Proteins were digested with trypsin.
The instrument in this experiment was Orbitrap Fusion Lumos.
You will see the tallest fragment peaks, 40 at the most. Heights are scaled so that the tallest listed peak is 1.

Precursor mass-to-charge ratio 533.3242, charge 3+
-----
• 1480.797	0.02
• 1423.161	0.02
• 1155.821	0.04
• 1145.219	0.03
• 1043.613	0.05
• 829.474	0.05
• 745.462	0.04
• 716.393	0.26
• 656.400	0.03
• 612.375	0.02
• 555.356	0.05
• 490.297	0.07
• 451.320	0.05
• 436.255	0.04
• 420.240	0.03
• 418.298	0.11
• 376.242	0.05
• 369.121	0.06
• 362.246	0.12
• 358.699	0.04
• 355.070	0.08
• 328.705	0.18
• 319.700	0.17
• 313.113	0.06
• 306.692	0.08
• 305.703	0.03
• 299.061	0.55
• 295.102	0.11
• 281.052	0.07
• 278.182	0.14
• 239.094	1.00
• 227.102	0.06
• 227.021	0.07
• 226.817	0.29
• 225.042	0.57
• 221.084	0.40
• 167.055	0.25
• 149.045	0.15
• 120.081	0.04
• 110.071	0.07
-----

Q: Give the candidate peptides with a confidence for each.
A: [TMTpro]-LHTLLPELTTR
Reliability: 0.99
Runners-up: none in contention

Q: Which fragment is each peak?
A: y4 = 490.30, y6 = 716.39, y6++ = 358.70, y7 = 829.47, y9 = 1043.61, b1 = 418.30, b2 = 555.36, b2++ = 278.18, b3 = 656.40, b3++ = 328.71, b3-H2O++ = 319.70, b4-H2O++ = 376.24, Imm-H = 110.07

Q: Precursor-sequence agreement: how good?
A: Calc. m/z 533.3247, error -1.0 ppm.